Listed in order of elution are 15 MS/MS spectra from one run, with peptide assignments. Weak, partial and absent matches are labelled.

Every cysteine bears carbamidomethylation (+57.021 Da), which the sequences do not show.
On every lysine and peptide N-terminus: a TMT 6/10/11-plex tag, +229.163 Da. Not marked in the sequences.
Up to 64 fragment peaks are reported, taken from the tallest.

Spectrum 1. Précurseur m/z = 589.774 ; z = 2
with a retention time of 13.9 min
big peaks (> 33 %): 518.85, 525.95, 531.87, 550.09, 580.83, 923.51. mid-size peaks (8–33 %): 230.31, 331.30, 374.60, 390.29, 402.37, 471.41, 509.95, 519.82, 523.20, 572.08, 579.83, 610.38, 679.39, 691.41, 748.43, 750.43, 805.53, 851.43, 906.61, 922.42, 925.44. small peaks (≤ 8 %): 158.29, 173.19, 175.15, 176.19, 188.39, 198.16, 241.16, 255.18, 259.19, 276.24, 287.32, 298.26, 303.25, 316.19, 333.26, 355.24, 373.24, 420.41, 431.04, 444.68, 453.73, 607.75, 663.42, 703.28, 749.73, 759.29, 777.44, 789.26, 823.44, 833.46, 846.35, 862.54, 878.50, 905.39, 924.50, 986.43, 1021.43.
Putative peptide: TAS(+79.97)GYGGTR
Confidence: 99%
Close rivals: none in contention
Matched peaks:
175.15	y1
259.19	y2-NH3
276.24	y2
303.25	a1
316.19	y3-NH3
331.30	b1
333.26	y3
373.24	y4-NH3
390.29	y4
402.37	b2
471.41	b3-H3PO4
580.83	precursor-H2O 2+
610.38	y6
679.39	y7-H3PO4
691.41	b5-H3PO4
748.43	b6-H3PO4
750.43	y8-H3PO4
777.44	y7
789.26	b5
805.53	b7-H3PO4
846.35	b6
906.61	b8-H3PO4

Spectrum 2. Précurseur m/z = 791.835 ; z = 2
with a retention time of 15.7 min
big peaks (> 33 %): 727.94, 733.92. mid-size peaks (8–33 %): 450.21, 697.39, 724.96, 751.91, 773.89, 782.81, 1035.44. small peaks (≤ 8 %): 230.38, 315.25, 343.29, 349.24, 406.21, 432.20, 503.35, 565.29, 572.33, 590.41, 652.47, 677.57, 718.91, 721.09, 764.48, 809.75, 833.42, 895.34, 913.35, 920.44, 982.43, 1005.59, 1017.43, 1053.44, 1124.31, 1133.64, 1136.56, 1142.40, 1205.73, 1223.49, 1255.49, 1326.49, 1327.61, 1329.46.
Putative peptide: LCSSSS(+79.97)SDTSSR
Confidence: 90%
Close rivals: LCSSS(+79.97)SSDTSSR, probability 5%
The site of the modification is ambiguous.
Matched peaks, assuming the first:
343.29	b1
349.24	y3
450.21	y4
503.35	b2
565.29	y5
572.33	b3-H2O
652.47	y6
677.57	b4
764.48	b5
782.81	precursor-H2O 2+
833.42	b6-H3PO4
895.34	y9-H3PO4
920.44	b7-H3PO4
982.43	y10-H3PO4
1035.44	b8-H3PO4
1133.64	b8
1136.56	b9-H3PO4
1142.40	y11-H3PO4

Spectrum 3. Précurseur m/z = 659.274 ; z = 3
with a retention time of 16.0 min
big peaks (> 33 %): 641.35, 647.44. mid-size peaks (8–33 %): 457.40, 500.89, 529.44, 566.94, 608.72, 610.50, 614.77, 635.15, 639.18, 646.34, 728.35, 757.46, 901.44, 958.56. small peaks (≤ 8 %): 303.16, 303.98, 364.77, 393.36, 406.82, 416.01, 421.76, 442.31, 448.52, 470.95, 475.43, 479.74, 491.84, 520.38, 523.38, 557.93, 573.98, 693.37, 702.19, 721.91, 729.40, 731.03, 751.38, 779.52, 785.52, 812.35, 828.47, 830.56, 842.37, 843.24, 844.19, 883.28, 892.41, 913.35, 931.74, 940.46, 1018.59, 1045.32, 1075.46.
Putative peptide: VDDSPSTSGGSS(+79.97)DGDQR
Confidence: 75%
Close rivals: VDDSPSTSGGS(+79.97)SDGDQR, probability 25%
The site of the modification is ambiguous.
Matched peaks, assuming the first:
303.16	y2
457.40	y4-H2O
475.43	y4
479.74	y9 2+
500.89	b8-H2O 2+
523.38	y10 2+
529.44	b9-H2O 2+
557.93	b10-H2O 2+
566.94	b10 2+
573.98	y11 2+
610.50	b11 2+
646.34	b4
757.46	y6
828.47	b15-H2O 2+
830.56	b6
844.19	y7
901.44	y8 or b16 2+
931.74	b7
940.46	y9-H2O
958.56	y9
1018.59	b8
1045.32	y10
1075.46	b9

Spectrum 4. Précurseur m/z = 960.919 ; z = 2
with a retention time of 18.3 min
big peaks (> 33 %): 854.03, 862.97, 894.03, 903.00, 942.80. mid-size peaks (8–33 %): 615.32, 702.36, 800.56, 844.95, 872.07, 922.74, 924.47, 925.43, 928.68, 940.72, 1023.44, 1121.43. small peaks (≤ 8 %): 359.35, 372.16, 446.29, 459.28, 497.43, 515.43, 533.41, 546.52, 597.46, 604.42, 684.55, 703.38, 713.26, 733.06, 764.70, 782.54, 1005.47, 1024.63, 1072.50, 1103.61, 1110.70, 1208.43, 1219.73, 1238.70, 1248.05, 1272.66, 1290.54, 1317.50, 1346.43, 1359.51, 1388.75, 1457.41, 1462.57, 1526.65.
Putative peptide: AASSS(+79.97)S(+79.97)PGSPVASSPSR
Confidence: 45%
Close rivals: AASSS(+79.97)SPGS(+79.97)PVASSPSR, probability 40%; AASS(+79.97)SSPGS(+79.97)PVASSPSR, probability 5%; AASS(+79.97)SS(+79.97)PGSPVASSPSR, probability 5%
The site of the modification is ambiguous.
Matched peaks, assuming the first:
359.35	y3
372.16	b2
446.29	y4
459.28	b3
533.41	y5
604.42	y6
615.32	b5-H3PO4
800.56	y8
1023.44	b9-H3PO4
1110.70	y12-H3PO4
1121.43	b9
1208.43	y12
1219.73	b11-H3PO4
1290.54	b12-H3PO4
1388.75	b12

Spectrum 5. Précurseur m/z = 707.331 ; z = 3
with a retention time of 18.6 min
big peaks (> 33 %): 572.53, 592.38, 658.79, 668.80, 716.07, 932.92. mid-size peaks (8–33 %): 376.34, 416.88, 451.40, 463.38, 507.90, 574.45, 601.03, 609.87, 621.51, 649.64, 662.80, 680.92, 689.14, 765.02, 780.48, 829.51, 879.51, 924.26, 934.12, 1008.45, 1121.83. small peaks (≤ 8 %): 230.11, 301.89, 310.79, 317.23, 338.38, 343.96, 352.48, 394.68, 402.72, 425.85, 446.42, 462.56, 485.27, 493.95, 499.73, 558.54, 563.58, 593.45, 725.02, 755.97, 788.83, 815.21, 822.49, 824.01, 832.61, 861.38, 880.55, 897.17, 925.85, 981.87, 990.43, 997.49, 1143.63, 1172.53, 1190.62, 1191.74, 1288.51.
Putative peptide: SERTES(+79.97)LEGDDESK
Confidence: 99%
Close rivals: none in contention
Matched peaks:
301.89	b3 2+
317.23	b1
352.48	b4 2+
376.34	y1
416.88	b5 2+
451.40	b6-H3PO4 2+
463.38	y2
507.90	b7-H3PO4 2+
572.53	b8-H3PO4 2+
574.45	a3 or y3-H2O
592.38	y3
593.45	y3 isotope
601.03	b9-H3PO4 2+
621.51	b8 2+
649.64	b9 2+
658.79	b10-H3PO4 2+
716.07	b11-H3PO4 2+
755.97	b11-H2O 2+
765.02	b11 2+
780.48	b12-H3PO4 2+
822.49	y5
824.01	b13-H3PO4 2+
829.51	b12 2+
832.61	b5
861.38	y6-H2O
879.51	y6
880.55	y6 isotope
1008.45	y7
1143.63	b8-H3PO4
1190.62	y9-H3PO4
1191.74	y9-H3PO4 isotope

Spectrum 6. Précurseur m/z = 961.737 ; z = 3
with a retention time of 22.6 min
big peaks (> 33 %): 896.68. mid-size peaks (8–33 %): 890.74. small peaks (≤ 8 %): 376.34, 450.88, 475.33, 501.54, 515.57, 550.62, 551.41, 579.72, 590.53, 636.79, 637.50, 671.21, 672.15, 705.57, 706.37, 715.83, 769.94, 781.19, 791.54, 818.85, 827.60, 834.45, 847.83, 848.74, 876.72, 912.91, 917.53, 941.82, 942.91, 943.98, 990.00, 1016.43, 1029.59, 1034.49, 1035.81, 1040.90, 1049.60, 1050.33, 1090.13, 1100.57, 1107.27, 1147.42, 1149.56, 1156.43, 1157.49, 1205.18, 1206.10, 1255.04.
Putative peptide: EREAANEAGDS(+79.97)S(+79.97)QDEAEDDVK
Confidence: 99%
Close rivals: none in contention
Matched peaks:
376.34	y1
475.33	y2
590.53	y3
636.79	b10 2+
705.57	y4
706.37	y4 isotope
818.85	b13-H3PO4 2+
834.45	y5
876.72	b14-H3PO4 2+
990.00	b15 2+
1034.49	y7
1049.60	y16 2+
1205.18	b19 2+

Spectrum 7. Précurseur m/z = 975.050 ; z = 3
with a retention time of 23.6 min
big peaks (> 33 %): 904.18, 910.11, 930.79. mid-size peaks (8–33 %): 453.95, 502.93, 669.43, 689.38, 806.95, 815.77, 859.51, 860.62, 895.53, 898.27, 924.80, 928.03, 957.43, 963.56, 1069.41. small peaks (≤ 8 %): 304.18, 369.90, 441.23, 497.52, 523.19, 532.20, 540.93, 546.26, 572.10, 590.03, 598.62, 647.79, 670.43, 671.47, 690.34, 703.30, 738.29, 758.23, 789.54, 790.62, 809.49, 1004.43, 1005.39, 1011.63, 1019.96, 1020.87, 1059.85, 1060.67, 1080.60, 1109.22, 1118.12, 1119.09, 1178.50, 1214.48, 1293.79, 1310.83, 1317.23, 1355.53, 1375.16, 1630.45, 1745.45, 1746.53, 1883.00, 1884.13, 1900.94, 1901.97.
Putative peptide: VSTGDTS(+79.97)PCGTEEDSSPAS(+79.97)PMHER
Confidence: 85%
Close rivals: VSTGDTS(+79.97)PCGTEEDSS(+79.97)PASPMHER, probability 10%
The site of the modification is ambiguous.
Matched peaks, assuming the first:
304.18	y2
369.90	y6-H3PO4 2+
441.23	y3
453.95	y8-H3PO4 2+
497.52	y9-H3PO4 2+
502.93	y8 2+
540.93	y10-H3PO4 2+
590.03	y10 2+
669.43	y5
670.43	y5 isotope
689.38	b5
690.34	b5 isotope
738.29	y6-H3PO4
809.49	y7-H3PO4
815.77	b13 2+
859.51	b7-H3PO4
860.62	b7-H3PO4 isotope
957.43	b7
1004.43	y8
1005.39	y8 isotope
1080.60	y10-H3PO4
1118.12	y19 2+
1178.50	y10
1214.48	b9

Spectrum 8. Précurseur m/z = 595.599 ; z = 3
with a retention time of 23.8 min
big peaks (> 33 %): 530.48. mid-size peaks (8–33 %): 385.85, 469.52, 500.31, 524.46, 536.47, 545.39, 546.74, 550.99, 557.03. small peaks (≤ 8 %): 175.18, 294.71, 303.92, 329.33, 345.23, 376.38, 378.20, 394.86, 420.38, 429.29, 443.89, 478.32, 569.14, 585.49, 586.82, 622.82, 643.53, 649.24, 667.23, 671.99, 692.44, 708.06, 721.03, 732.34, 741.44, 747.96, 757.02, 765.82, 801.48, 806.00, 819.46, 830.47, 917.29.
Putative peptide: DSRS(+79.97)LSYS(+79.97)PVER
Confidence: 80%
Close rivals: DS(+79.97)RSLSYS(+79.97)PVER, probability 20%
The site of the modification is ambiguous.
Matched peaks, assuming the first:
294.71	b3 2+
329.33	b4-H3PO4 2+
345.23	b1
378.20	b4 2+
385.85	b5-H3PO4 2+
469.52	b6-H2O 2+
478.32	b6 2+
500.31	y4
550.99	b7-H2O 2+
569.14	y5-H3PO4
667.23	y5
671.99	y11-H3PO4 2+
692.44	b10-H3PO4 2+
721.03	y11 2+
757.02	b11-H3PO4 2+
806.00	b11 2+
819.46	y7-H3PO4

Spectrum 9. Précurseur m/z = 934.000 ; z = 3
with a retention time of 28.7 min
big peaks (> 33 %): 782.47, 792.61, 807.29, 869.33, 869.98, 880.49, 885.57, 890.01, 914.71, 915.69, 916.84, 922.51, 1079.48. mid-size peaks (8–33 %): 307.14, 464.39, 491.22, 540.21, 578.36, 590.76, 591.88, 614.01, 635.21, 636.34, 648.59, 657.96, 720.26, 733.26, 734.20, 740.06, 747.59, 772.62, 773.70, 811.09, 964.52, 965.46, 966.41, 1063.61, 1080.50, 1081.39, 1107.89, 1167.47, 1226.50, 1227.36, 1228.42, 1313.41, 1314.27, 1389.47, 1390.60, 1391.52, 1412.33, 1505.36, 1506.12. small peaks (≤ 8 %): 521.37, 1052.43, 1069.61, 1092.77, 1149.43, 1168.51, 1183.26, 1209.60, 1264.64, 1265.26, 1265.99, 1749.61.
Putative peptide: GGM(+15.99)NDDEDFYDEDM(+15.99)GDGGGGS(+79.97)YR
Confidence: 99%
Close rivals: none in contention
Matched peaks:
464.39	y4-H3PO4
491.22	b3
521.37	y5-H3PO4
540.21	b8 2+
578.36	y6-H3PO4
614.01	b9 2+
635.21	y7-H3PO4
636.34	y7-H3PO4 isotope
648.59	y12 2+
720.26	b5
733.26	y7
807.29	y9-H3PO4
869.98	y16-H3PO4 2+
964.52	b7
1052.43	y10
1069.61	y11-H3PO4
1079.48	b8
1080.50	b8 isotope
1149.43	y11-H2O
1167.47	y11
1168.51	y11 isotope
1183.26	b21-H3PO4 2+
1209.60	b9-NH3
1226.50	b9
1227.36	b9 isotope
1264.64	b22-H3PO4 2+
1313.41	b22 2+ or y13-H3PO4
1389.47	b10
1390.60	b10 isotope

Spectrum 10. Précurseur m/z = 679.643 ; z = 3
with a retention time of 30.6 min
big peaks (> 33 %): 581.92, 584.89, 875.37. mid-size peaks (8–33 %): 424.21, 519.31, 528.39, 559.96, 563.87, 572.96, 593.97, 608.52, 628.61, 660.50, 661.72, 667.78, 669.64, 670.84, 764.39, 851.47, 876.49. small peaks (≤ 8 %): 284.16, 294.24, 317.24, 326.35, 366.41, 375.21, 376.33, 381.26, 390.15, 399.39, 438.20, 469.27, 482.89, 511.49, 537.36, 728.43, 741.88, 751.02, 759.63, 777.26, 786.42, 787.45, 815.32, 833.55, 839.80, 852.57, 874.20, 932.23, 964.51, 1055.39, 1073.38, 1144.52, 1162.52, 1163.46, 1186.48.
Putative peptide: SS(+79.97)T(+79.97)PLPTISSSAENTR
Confidence: 70%
Close rivals: S(+79.97)S(+79.97)TPLPTISSSAENTR, probability 20%; S(+79.97)ST(+79.97)PLPTISSSAENTR, probability 10%
The site of the modification is ambiguous.
Matched peaks, assuming the first:
317.24	b1
390.15	y3
482.89	y9 2+
519.31	y4
537.36	b7 2+
572.96	y11-H2O 2+
581.92	y11 2+
584.89	b8-H2O 2+
593.97	b8 2+
628.61	b9-H2O 2+
751.02	b12-H2O 2+
764.39	y7
815.32	b13-H2O 2+
851.47	y8
852.57	y8 isotope
875.37	b5
876.49	b5 isotope
964.51	y9
1055.39	b7-H2O
1162.52	y11
1163.46	y11 isotope

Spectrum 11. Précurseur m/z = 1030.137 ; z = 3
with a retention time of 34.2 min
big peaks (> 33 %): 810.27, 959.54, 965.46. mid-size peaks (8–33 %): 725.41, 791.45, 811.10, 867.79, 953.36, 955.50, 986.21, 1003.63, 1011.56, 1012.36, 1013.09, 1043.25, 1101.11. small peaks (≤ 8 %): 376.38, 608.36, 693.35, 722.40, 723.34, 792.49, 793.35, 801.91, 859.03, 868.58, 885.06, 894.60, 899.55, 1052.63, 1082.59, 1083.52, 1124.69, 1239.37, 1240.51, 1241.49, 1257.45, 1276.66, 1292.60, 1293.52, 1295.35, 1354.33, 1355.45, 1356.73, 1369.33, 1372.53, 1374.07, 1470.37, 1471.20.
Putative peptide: SYQNS(+79.97)PS(+79.97)SDDGIRPLPEYSTEK
Confidence: 55%
Close rivals: SYQNS(+79.97)PSS(+79.97)DDGIRPLPEYSTEK, probability 35%; SYQNSPS(+79.97)S(+79.97)DDGIRPLPEYSTEK, probability 10%
The site of the modification is ambiguous.
Matched peaks, assuming the first:
791.45	b5-H3PO4
792.49	b5-H3PO4 isotope
810.27	y12 2+
867.79	y13 2+
959.54	y15-H2O 2+
986.21	b6
1043.25	y16-H2O 2+ or b16-H2O 2+
1082.59	y7
1083.52	y7 isotope
1355.45	b9
1372.53	b10-H3PO4

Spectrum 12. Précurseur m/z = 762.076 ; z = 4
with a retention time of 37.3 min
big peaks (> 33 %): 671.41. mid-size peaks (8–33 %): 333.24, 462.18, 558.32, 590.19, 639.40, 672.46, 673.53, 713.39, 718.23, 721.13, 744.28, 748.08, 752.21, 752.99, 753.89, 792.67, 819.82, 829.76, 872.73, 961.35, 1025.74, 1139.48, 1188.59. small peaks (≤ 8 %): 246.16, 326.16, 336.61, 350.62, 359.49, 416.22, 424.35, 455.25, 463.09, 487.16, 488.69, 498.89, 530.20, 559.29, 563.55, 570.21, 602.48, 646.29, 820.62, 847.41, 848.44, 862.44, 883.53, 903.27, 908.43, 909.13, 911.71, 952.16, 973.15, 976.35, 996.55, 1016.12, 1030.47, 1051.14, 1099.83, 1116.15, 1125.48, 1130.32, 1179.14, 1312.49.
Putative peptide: QEAIPDLEDS(+79.97)PPVS(+79.97)DSEEQQESAR
Confidence: 55%
Close rivals: QEAIPDLEDS(+79.97)PPVSDS(+79.97)EEQQESAR, probability 40%
The site of the modification is ambiguous.
Matched peaks, assuming the first:
246.16	y2
333.24	y3
424.35	y7 2+
462.18	y4
463.09	y4 isotope
487.16	b2
488.69	y8 2+
558.32	b3
559.29	b3 isotope
590.19	y5 or y10 2+
671.41	b4
672.46	b4 isotope
718.23	y6
792.67	b12-H2O 2+
819.82	y14 2+
847.41	y7
848.44	y7 isotope
883.53	b6
903.27	y15 2+
961.35	y16 2+
996.55	b7
1025.74	y17 2+
1051.14	b17-H3PO4 2+
1139.48	y19 2+

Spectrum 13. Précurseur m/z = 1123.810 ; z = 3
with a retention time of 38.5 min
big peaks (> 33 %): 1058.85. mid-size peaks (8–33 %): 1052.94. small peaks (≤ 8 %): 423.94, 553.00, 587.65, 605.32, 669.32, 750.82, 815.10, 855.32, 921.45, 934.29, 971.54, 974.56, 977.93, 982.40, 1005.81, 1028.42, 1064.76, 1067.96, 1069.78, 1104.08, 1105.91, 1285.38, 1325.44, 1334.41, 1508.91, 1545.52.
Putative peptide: EMDESLANLS(+79.97)EDEYYS(+79.97)EEERNAK
Confidence: 70%
Close rivals: EMDES(+79.97)LANLSEDEYYS(+79.97)EEERNAK, probability 10%; other, probability 20%
The site of the modification is ambiguous.
Matched peaks, assuming the first:
605.32	b3
750.82	y10-H3PO4 2+
815.10	y11-H3PO4 2+

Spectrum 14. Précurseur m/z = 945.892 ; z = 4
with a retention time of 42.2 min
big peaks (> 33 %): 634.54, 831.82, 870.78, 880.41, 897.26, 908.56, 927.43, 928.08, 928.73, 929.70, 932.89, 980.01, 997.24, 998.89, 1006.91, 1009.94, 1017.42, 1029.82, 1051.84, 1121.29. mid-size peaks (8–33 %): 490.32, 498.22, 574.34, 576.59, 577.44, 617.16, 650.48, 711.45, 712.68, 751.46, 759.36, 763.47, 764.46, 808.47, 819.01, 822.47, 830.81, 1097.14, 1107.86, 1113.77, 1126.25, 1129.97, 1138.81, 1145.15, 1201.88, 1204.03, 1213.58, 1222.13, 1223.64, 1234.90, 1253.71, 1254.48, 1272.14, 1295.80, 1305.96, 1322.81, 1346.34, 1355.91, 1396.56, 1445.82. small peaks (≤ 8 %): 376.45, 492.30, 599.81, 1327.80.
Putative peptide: STGVSFWTQDS(+79.97)DENEQEQQS(+79.97)DTEEGSNK
Confidence: 35%
Close rivals: STGVSFWTQDSDENEQEQQS(+79.97)DT(+79.97)EEGSNK, probability 15%; STGVSFWTQDS(+79.97)DENEQEQQSDT(+79.97)EEGSNK, probability 15%; STGVSFWT(+79.97)QDSDENEQEQQS(+79.97)DTEEGSNK, probability 5%; other, probability 30%
The site of the modification is ambiguous.
Matched peaks, assuming the first:
376.45	y1
490.32	y2
574.34	b4
577.44	y3
634.54	y4
763.47	y5
808.47	b6
830.81	y12 2+
997.24	b15 2+
1051.84	b16-H2O 2+
1138.81	y17 2+
1222.13	y18 2+
1223.64	b9
1253.71	b19 2+
1327.80	b20-H2O 2+
1396.56	b22-H3PO4 2+

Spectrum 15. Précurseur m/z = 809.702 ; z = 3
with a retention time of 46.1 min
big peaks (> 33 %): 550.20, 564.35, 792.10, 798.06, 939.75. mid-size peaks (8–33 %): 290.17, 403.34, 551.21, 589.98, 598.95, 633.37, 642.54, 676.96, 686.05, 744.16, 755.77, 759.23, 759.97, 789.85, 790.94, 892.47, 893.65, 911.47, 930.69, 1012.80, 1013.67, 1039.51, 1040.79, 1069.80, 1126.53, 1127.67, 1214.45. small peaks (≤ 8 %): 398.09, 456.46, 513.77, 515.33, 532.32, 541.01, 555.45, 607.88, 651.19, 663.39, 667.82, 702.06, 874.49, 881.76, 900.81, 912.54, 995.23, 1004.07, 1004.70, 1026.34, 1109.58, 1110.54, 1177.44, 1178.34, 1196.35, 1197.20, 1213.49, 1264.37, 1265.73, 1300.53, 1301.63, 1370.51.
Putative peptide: VS(+79.97)SQAEDTSSSFDNLFIDR
Confidence: 55%
Close rivals: VSS(+79.97)QAEDTSSSFDNLFIDR, probability 40%
The site of the modification is ambiguous.
Matched peaks, assuming the first:
290.17	y2
398.09	b2-H3PO4
403.34	y3
532.32	y4-H2O
550.20	y4
551.21	y4 isotope
663.39	y5
686.05	b11-H2O 2+
892.47	y7
893.65	y7 isotope
911.47	b6
912.54	b6 isotope
930.69	b15-H2O 2+
939.75	b15 2+
1004.07	b16-H2O 2+
1012.80	b16 2+
1026.34	b7
1039.51	y8
1069.80	b17 2+
1126.53	y9
1213.49	y10
1214.45	b9
1300.53	y11
1301.63	b10

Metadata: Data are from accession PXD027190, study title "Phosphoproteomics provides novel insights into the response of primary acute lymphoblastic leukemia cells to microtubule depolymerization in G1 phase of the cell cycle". Derived from Homo sapiens. The study asks which protein expression and phosphorylation changes follow microtubule depolymerization by vincristine in G1-phase primary acute lymphoblastic leukemia cells. Elutriated G1 cells were treated with vehicle or vincristine for 12 h, with or without palbociclib pretreatment to block death induction, in biological triplicate and measured by TMT-multiplexed phosphoproteomics and total proteomics. Conditions of this sample: strain: ALL-5 primary acute lymphoblastic leukemia cells; material: cells (G1 phase, elutriated); health: acute lymphoblastic leukemia; medium: Iscove's Modified Dulbecco's Medium with supplements; extract: phosphopeptide enriched (TiO2 and Fe-NTA). Proteolysis was carried out with trypsin. Tandem mass spectra were obtained on Orbitrap Fusion Lumos. Fragment tolerance: 0.5 m/z.